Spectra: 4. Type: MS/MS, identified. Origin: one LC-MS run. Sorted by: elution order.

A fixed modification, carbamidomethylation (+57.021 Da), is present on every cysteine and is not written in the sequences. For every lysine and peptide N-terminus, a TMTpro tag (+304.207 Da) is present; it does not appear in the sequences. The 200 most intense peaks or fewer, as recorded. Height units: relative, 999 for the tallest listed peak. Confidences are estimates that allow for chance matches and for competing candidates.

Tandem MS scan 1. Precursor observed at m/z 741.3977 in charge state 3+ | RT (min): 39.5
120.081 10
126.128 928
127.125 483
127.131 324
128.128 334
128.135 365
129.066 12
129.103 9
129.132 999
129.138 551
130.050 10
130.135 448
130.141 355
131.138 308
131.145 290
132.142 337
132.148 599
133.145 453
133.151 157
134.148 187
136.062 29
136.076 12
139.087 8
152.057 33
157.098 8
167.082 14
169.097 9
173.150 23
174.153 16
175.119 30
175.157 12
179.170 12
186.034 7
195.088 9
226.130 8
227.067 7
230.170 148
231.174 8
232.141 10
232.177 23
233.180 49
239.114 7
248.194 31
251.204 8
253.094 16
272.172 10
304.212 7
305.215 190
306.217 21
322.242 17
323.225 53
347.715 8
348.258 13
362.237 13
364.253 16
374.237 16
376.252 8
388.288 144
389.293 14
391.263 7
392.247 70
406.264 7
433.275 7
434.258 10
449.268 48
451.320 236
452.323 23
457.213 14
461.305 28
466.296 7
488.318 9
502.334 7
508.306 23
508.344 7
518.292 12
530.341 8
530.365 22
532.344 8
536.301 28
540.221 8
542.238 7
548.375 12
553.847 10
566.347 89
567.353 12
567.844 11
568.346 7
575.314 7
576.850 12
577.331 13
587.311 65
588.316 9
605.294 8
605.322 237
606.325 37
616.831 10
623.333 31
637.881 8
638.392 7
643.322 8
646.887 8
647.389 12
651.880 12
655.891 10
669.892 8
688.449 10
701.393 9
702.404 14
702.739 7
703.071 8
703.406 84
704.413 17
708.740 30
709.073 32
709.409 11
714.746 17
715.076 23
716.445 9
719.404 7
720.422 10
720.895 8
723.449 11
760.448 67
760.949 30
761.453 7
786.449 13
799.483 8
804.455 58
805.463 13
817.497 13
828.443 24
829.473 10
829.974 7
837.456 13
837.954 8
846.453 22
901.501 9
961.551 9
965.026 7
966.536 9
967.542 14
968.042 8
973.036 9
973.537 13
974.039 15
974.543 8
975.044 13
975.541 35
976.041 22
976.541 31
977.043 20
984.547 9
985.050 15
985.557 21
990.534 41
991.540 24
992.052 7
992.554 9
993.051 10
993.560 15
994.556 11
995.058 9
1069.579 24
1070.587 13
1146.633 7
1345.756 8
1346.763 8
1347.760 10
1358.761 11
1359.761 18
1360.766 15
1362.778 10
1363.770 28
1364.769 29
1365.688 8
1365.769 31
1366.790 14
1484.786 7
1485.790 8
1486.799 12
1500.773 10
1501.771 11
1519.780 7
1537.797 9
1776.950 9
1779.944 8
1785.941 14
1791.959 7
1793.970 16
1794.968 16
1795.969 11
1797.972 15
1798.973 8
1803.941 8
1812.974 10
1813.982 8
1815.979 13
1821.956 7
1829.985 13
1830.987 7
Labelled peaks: y1 = 451.320, y2 = 566.347, y3 = 703.406, y4 = 804.455, y5 = 990.534, y7++ = 760.448, b1 = 392.247, b2 = 449.268, b3 = 536.301, b6++ = 616.831, b8 = 1519.780, y4-H2O = 786.449, b3-H2O = 518.292, b4-H3PO4 = 605.322, b6-H3PO4++ = 567.844, b8-H2O = 1501.771, b10-H3PO4++ = 837.456, a1 = 364.253, a3 = 508.306, parent-H3PO4+++ = 708.740, internal WTHD = 540.221, internal PKW = 716.445, internal PKWTHD = 1069.579, cleaved tag = 305.215, reporter ion = 126.128, reporter ion = 127.125, reporter ion = 127.131, reporter ion = 128.128, reporter ion = 128.135, reporter ion = 129.132, reporter ion = 129.138, reporter ion = 130.135, reporter ion = 130.141, reporter ion = 131.138, reporter ion = 131.145, reporter ion = 132.142, reporter ion = 132.148, reporter ion = 133.145, reporter ion = 133.151, reporter ion = 134.148, cleaved tag isotope = 306.217, y1 isotope = 452.323, y2 isotope = 567.353, b6-H3PO4++ isotope = 568.346, b4-H3PO4 isotope = 606.325, y3 isotope = 704.413, parent-H3PO4+++ isotope = 709.073, parent-H3PO4+++ 2nd isotope = 709.409, y7++ isotope = 760.949, y7++ 2nd isotope = 761.453, y4 isotope = 805.463, b10-H3PO4++ isotope = 837.954, y5 isotope = 991.540, internal PKWTHD isotope = 1070.587
Putative peptide: SGSS[Phospho]PKWTHDK [high]
PTMs: phosphorylation on S4
Error: -0.1 ppm
Matched intensity: 80%
Backbone bonds with an ion: 9 of 10
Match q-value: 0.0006
Protein: Bcl-2-associated transcription factor 1 (Bclaf1, Q8K019)
Order not shown by the fragments: P5-K6

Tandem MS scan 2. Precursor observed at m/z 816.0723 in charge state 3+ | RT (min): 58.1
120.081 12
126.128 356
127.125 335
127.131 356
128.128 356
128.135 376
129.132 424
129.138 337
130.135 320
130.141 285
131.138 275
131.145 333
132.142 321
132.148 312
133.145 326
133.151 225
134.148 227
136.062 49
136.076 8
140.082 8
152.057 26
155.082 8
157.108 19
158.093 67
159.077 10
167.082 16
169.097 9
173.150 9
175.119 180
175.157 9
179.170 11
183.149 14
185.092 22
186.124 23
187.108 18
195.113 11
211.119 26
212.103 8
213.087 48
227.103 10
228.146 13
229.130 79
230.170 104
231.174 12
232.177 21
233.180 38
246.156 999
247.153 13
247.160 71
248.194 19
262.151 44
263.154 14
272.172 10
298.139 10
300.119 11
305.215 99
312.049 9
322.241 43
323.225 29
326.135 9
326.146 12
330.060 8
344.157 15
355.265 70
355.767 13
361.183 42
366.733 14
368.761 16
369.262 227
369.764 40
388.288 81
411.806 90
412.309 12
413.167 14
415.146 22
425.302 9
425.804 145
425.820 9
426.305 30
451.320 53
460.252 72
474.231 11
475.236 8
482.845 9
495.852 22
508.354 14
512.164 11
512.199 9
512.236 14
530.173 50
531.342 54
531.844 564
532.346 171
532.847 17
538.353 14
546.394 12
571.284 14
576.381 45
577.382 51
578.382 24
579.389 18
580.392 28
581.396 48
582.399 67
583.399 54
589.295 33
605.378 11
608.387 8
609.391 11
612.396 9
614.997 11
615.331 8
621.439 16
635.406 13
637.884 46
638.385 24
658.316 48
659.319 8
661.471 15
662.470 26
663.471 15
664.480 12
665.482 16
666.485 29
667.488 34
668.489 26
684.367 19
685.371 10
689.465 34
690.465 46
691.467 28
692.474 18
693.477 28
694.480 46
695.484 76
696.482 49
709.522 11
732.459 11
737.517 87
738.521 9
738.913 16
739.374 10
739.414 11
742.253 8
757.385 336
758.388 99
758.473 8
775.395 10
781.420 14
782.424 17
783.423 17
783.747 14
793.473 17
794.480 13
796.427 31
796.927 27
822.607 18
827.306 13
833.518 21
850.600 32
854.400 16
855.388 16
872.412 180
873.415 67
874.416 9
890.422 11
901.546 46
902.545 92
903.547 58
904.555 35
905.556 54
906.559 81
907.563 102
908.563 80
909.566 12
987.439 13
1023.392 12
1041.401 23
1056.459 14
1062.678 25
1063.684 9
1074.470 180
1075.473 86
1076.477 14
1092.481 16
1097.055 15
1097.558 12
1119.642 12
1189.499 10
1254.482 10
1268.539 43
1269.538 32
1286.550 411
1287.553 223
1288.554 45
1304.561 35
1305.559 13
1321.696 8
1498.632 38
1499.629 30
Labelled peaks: y1 = 175.119, y2 = 246.156, y3 = 361.183, y4 = 460.252, y5 = 589.295, b1 = 737.517, b1++ = 369.262, b2 = 850.600, b2++ = 425.804, b4 = 1062.678, b4++ = 531.844, b6++ = 637.884, b8++ = 738.913, b9++ = 796.427, y1-H2O = 157.108, y1-NH3 = 158.093, y2-H2O = 228.146, y2-NH3 = 229.130, y3-NH3 = 344.157, y5-H2O = 571.284, y6-H3PO4 = 658.316, y7-H3PO4 = 757.385, y8-H3PO4 = 872.412, y9-H3PO4 = 987.439, y10-H3PO4 = 1074.470, y11-H3PO4 = 1189.499, y12-H3PO4 = 1286.550, y14-H3PO4 = 1498.632, a1 = 709.522, a2 = 822.607, internal PD-CO = 185.092, internal PD = 213.087, internal PDS = 300.119, internal DPDS = 415.146, internal PDPDS = 512.199, internal PDSDD = 530.173, cleaved tag = 305.215, reporter ion = 126.128, reporter ion = 127.125, reporter ion = 127.131, reporter ion = 128.128, reporter ion = 128.135, reporter ion = 129.132, reporter ion = 129.138, reporter ion = 130.135, reporter ion = 130.141, reporter ion = 131.138, reporter ion = 131.145, reporter ion = 132.142, reporter ion = 132.148, reporter ion = 133.145, reporter ion = 133.151, reporter ion = 134.148, y2 isotope = 247.160, b1++ isotope = 369.764, b2++ isotope = 426.305, b4++ isotope = 532.346, b4++ 2nd isotope = 532.847, b6++ isotope = 638.385, y6-H3PO4 isotope = 659.319, b1 isotope = 738.521, b8++ isotope = 739.414, y7-H3PO4 isotope = 758.388, b9++ isotope = 796.927, y8-H3PO4 isotope = 873.415, y8-H3PO4 2nd isotope = 874.416, b4 isotope = 1063.684, y10-H3PO4 isotope = 1075.473, y10-H3PO4 2nd isotope = 1076.477, y12-H3PO4 isotope = 1287.553, y12-H3PO4 2nd isotope = 1288.554, y14-H3PO4 isotope = 1499.629
Putative peptide: KIPDPDSDDVS[Phospho]EVDAR [high]
PTMs: phosphorylation on S11
Error: +1.2 ppm
Matched intensity: 76%
Backbone bonds with an ion: 11 of 15
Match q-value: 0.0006
Protein: SWI/SNF-related matrix-associated actin-dependent regulator of chromatin subfamily A member 4 (Smarca4, Q3TKT4)
Order not shown by the fragments: P3-D4, P5-D6, S7-D8, V10-S11

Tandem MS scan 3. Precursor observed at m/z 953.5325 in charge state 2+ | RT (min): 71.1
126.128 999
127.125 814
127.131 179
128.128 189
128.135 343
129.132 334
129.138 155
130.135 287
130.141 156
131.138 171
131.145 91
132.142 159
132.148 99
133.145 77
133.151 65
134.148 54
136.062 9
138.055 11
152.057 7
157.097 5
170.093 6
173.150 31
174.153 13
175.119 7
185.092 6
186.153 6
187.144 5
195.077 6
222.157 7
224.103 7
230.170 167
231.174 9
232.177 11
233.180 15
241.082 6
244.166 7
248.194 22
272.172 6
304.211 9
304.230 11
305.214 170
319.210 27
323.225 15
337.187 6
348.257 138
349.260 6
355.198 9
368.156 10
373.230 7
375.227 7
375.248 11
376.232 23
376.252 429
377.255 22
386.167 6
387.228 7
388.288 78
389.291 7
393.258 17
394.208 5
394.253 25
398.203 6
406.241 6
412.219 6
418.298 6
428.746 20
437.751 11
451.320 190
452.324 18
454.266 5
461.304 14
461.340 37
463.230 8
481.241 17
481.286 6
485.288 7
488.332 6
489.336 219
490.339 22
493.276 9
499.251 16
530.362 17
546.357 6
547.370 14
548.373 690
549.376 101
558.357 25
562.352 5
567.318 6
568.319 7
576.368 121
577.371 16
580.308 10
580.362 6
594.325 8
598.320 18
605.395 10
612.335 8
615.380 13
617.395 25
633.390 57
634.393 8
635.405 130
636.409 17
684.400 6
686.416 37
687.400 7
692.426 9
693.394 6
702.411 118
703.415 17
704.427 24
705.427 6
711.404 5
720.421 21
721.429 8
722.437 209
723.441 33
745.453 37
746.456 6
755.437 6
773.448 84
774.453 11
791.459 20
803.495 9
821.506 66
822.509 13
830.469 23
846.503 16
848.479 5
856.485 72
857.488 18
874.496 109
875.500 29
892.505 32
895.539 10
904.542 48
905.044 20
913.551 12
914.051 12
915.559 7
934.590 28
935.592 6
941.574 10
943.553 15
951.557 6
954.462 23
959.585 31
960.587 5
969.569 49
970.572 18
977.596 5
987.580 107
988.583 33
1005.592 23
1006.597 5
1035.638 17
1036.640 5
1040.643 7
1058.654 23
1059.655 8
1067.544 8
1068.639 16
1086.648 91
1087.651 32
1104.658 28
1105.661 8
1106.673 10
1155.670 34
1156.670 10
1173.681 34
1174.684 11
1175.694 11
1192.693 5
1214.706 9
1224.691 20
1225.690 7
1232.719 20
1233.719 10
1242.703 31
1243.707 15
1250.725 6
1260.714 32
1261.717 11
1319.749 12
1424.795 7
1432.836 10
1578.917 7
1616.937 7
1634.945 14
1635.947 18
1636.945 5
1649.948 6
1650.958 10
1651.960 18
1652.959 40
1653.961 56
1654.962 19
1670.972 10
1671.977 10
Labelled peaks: y1 = 451.320, y2 = 548.373, y3 = 635.405, y4 = 722.437, y5 = 821.506, y6 = 934.590, y7 = 1035.638, y8 = 1106.673, b1 = 376.252, b2 = 489.336, b3 = 576.368, b4 = 633.390, y2-H2O = 530.362, y3-H2O = 617.395, y4-H2O = 704.427, y5-H2O = 803.495, y10-H3PO4 = 1232.719, y11-H3PO4 = 1319.749, y12-H3PO4 = 1432.836, b3-H2O = 558.357, b4-H2O = 615.380, b5-H3PO4 = 702.411, b6-H3PO4 = 773.448, b7-H3PO4 = 874.496, b8-H3PO4 = 987.580, b8-H2O = 1067.544, b9-H3PO4 = 1086.648, b10-H3PO4 = 1173.681, b11-H3PO4 = 1260.714, a1 = 348.257, a2 = 461.340, a4 = 605.395, parent-H3PO4++ = 904.542, internal SP-CO = 157.097, internal SP = 185.092, cleaved tag = 305.214, reporter ion = 126.128, reporter ion = 127.125, reporter ion = 127.131, reporter ion = 128.128, reporter ion = 128.135, reporter ion = 129.132, reporter ion = 129.138, reporter ion = 130.135, reporter ion = 130.141, reporter ion = 131.138, reporter ion = 131.145, reporter ion = 132.142, reporter ion = 132.148, reporter ion = 133.145, reporter ion = 133.151, reporter ion = 134.148, a1 isotope = 349.260, b1 isotope = 377.255, y1 isotope = 452.324, b2 isotope = 490.339, y2 isotope = 549.376, b3 isotope = 577.371, b4 isotope = 634.393, y3 isotope = 636.409, b5-H3PO4 isotope = 703.415, y4-H2O isotope = 705.427, y4 isotope = 723.441, b6-H3PO4 isotope = 774.453, y5 isotope = 822.509, b7-H3PO4 isotope = 875.500, parent-H3PO4++ isotope = 905.044, y6 isotope = 935.592, b8-H3PO4 isotope = 988.583, y7 isotope = 1036.640, b9-H3PO4 isotope = 1087.651, b10-H3PO4 isotope = 1174.684, b10-H3PO4 2nd isotope = 1175.694, y10-H3PO4 isotope = 1233.719, b11-H3PO4 isotope = 1261.717
Putative peptide: ALSGS[Phospho]ATLVSSPK [fairly high]; or ALSGSAT[Phospho]LVSSPK [very low]
PTMs: phosphorylation on S5
Error: +1.8 ppm
Matched intensity: 81%
Backbone bonds with an ion: 12 of 12
Protein: Transmembrane and coiled-coil domains protein 2 (Tmcc2, Q80W04)
Order not shown by the fragments: none

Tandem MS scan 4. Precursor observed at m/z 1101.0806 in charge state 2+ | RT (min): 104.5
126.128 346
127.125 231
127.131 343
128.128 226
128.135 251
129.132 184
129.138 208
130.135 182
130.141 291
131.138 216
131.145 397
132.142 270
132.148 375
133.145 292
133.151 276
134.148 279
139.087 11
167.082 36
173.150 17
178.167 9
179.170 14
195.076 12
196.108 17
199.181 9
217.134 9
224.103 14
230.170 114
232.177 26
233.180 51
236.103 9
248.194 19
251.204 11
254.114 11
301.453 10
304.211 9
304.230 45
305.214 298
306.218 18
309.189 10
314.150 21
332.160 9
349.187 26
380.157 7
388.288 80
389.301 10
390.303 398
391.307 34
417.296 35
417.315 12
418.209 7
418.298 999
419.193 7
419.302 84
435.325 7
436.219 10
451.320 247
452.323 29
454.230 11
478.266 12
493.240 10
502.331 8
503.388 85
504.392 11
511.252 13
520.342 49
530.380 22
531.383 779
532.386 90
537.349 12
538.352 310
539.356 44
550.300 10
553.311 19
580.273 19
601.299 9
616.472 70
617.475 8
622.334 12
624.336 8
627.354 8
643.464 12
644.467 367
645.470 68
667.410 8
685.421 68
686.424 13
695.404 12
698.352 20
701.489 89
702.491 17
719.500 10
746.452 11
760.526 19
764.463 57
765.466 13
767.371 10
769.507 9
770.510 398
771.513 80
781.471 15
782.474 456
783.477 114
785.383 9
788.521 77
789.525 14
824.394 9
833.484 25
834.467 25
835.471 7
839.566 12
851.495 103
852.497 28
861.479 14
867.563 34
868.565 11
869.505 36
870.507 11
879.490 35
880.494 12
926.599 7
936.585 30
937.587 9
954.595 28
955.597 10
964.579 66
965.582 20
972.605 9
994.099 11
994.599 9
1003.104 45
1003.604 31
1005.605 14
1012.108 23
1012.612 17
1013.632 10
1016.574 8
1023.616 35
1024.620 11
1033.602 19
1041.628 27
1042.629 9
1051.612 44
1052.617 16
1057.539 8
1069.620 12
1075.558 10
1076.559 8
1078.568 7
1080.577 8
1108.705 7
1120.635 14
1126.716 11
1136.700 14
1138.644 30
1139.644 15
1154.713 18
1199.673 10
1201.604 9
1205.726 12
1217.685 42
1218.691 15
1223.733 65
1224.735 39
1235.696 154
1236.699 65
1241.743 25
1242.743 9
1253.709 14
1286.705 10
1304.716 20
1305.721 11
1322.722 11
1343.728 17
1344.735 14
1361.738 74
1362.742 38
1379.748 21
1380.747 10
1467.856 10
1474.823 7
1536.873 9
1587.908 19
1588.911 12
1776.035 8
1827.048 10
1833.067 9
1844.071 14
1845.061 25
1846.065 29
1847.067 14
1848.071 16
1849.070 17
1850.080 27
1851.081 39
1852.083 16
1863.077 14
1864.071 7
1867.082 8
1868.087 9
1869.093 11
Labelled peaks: y1 = 451.320, y2 = 538.352, y3 = 685.421, y4 = 782.474, b1 = 418.298, b2 = 531.383, b3 = 644.467, b4 = 701.489, y2-H2O = 520.342, y3-H2O = 667.410, y4-H2O = 764.463, y5-H3PO4 = 851.495, y6-H3PO4 = 964.579, y7-H3PO4 = 1051.612, y8-H3PO4 = 1138.644, y9-H3PO4 = 1235.696, b5-H3PO4 = 770.510, b6-H3PO4 = 867.563, b7-H3PO4 = 954.595, b8-H3PO4 = 1041.628, b9-H3PO4 = 1154.713, a1 = 390.303, a2 = 503.388, a3 = 616.472, internal PFS-H2O = 314.150, internal PFS = 332.160, cleaved tag = 305.214, reporter ion = 126.128, reporter ion = 127.125, reporter ion = 127.131, reporter ion = 128.128, reporter ion = 128.135, reporter ion = 129.132, reporter ion = 129.138, reporter ion = 130.135, reporter ion = 130.141, reporter ion = 131.138, reporter ion = 131.145, reporter ion = 132.142, reporter ion = 132.148, reporter ion = 133.145, reporter ion = 133.151, reporter ion = 134.148, cleaved tag isotope = 306.218, a1 isotope = 391.307, b1 isotope = 419.302, y1 isotope = 452.323, a2 isotope = 504.392, b2 isotope = 532.386, y2 isotope = 539.356, a3 isotope = 617.475, b3 isotope = 645.470, y3 isotope = 686.424, b4 isotope = 702.491, y4-H2O isotope = 765.466, b5-H3PO4 isotope = 771.513, y4 isotope = 783.477, y5-H3PO4 isotope = 852.497, b6-H3PO4 isotope = 868.565, b7-H3PO4 isotope = 955.597, y6-H3PO4 isotope = 965.582, b8-H3PO4 isotope = 1042.629, y7-H3PO4 isotope = 1052.617, y8-H3PO4 isotope = 1139.644, y9-H3PO4 isotope = 1236.699
Putative peptide: LLLGS[Phospho]PSSLS[Phospho]PFSK [high]
PTMs: phosphorylation on S5 and phosphorylation on S10
Error: +1.1 ppm
Matched intensity: 81%
Backbone bonds with an ion: 8 of 13
Protein: BCL11 transcription factor A (Bcl11a, Q9QYE3)
Order not shown by the fragments: S5-S10

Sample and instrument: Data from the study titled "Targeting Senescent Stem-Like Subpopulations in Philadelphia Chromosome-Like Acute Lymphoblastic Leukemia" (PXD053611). Taxonomy: Mus musculus. The protein sample was treated with trypsin for digestion. Data were collected with HCD fragmentation on Q Exactive HF.